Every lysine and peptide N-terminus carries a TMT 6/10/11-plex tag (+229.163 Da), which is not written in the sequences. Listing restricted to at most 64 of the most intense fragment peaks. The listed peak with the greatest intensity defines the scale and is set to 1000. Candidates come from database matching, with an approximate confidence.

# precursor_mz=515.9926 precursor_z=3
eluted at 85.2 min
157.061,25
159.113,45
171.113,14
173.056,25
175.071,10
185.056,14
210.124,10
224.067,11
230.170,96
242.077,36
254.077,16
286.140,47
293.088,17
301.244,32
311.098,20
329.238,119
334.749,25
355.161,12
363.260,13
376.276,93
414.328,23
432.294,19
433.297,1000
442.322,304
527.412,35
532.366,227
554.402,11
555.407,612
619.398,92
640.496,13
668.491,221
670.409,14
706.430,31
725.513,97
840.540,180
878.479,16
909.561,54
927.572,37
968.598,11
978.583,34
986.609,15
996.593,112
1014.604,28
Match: VIILGDSSVGK (0.99)
Formula: C64[13C]8H126N14[15N]2O20
Monoisotopic mass: 1544.9543 Da
Error: +1.1 ppm
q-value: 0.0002
Taxon: Drosophila melanogaster
Order not shown by the fragments: none
Peaks accounted for:
  433.297 y2
  555.407 b3
  442.322 b2
  532.366 y3
  668.491 b4
  840.540 b6
  329.238 b1
  996.593 b8-18
  725.513 b5
  230.170 intact tag
  376.276 y1
  619.398 y4
  909.561 b7-18
  286.140 internal LGD
  927.572 b7
  527.412 a3
  301.244 a1
  706.430 y5
  1014.604 b8
  173.056 internal GD
  157.061 internal SS-18
  414.328 a2
  878.479 y7
  986.609 a8
  171.113 internal LG
  640.496 a4
  175.071 internal SS

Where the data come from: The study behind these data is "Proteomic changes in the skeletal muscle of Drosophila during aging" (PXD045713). Source species: Drosophila melanogaster. Sample conditions: run type: fraction series; strain: w1118; material: thorax (skeletal muscle), male; mixed conditions: age 1 week and 8 weeks; fraction: 9. The peptides come from proteins digested with trypsin. How were the spectra acquired? On Orbitrap Fusion, using HCD.